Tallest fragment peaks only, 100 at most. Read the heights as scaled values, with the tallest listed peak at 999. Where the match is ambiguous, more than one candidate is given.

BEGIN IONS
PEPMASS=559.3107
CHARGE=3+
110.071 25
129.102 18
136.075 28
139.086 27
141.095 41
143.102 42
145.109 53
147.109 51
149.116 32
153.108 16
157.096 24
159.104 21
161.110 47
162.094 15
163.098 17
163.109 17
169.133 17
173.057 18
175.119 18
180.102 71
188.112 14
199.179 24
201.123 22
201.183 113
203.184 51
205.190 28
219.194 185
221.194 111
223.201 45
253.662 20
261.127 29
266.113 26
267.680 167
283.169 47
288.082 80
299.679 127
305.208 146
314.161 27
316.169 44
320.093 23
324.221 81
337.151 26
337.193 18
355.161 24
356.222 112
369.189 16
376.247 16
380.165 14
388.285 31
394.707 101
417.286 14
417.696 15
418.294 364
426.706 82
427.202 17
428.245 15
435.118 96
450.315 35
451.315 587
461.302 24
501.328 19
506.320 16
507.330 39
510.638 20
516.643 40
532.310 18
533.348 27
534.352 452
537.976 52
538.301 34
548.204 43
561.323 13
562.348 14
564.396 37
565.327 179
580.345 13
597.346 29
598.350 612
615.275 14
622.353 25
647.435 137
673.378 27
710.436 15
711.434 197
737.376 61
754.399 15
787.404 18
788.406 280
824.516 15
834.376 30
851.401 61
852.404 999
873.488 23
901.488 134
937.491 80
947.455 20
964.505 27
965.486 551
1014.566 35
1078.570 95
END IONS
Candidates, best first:
  (itraq8)-LM(ox)GDDLLM(ox)K(itraq8) (prob. 99%)
Mods: an iTRAQ 8-plex tag on the N-terminus, oxidation on M2, oxidation on M8 and an iTRAQ 8-plex tag on K9
Molecular formula: C58[13C]14H126N16[15N]2O22S2
Error: -2.6 ppm
Protein match: Uncharacterized protein (PTTT1_LOCUS7100, A0A8J9WZK6)
Position in protein: 46-54
Protein's organism: Phaeodactylum tricornutum
Order taken from the database: none
Assignments:
* 852.404 = b5
* 598.350 = y2
* 451.315 = y1
* 965.486 = b6
* 534.352 = y2-CH4SO
* 418.294 = b1
* 788.406 = b5-CH4SO
* 711.434 = y3
* 565.327 = b2
* 267.680 = y2-CH4SO++
* 647.435 = y3-CH4SO
* 901.488 = b6-CH4SO
* 299.679 = y2++
* 356.222 = y3++
* 435.118 = internal M(ox)GDD
* 1078.570 = b7
* 324.221 = y3-CH4SO++
* 937.491 = a6
* 288.082 = internal GDD
* 737.376 = b4
* 537.976 = precursor-CH4SO+++
* 1014.566 = b7-CH4SO
* 261.127 = internal LM(ox)
* 673.378 = b4-CH4SO
* 622.353 = b3
* 501.328 = b2-CH4SO
* 824.516 = y4

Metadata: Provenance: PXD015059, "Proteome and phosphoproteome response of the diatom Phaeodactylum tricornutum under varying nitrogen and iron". The material is from Phaeodactylum tricornutum. Recorded for this sample: material: cells. The protease used was trypsin. Source instrument: LTQ Orbitrap Velos.